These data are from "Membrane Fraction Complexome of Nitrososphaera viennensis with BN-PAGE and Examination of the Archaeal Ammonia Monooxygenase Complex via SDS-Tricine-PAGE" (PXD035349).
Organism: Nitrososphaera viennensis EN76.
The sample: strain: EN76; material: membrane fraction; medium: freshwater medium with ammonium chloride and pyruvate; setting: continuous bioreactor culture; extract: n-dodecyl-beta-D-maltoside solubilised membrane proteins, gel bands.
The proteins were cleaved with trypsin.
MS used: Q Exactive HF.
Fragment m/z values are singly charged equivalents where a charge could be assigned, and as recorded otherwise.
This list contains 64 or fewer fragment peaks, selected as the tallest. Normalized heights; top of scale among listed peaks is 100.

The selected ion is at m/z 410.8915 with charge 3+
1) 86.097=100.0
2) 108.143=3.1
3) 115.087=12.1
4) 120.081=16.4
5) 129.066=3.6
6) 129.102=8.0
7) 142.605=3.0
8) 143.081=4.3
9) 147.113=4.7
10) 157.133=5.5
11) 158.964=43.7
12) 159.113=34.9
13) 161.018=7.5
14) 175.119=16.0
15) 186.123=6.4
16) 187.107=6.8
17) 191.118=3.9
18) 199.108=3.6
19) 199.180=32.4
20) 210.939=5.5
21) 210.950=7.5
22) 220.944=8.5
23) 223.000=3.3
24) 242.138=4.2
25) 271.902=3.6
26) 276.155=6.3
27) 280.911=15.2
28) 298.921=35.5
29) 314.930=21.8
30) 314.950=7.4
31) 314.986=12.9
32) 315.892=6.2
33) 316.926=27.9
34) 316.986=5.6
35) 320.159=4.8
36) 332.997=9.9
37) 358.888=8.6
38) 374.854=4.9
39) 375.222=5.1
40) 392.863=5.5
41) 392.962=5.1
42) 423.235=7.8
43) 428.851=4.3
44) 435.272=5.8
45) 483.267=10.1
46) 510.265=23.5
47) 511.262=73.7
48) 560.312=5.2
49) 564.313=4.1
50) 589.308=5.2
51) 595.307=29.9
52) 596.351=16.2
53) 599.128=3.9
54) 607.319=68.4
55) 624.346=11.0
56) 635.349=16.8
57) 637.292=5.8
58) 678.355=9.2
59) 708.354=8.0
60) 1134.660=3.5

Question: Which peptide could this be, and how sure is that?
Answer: AGRPEIPSTFR
Confidence: very high, 99%

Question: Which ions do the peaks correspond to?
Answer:
86.097 → imm. L/I
120.081 → imm. F
129.066 → b2
175.119 → y1
423.235 → y3
483.267 → a5
510.265 → y4
511.262 → b5
589.308 → y5-18
596.351 → a6
607.319 → y5
624.346 → b6

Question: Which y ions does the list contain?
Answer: y1, y3, y4 and y5.

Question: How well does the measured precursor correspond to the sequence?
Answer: The theoretical value, m/z 410.8912, yields a relative error of +0.8 ppm.

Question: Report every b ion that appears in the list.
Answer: b2, b5 and b6.

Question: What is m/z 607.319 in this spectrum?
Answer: Peak at m/z 607.319, assigned y5: the last 5 residues (PSTFR), charge 1+.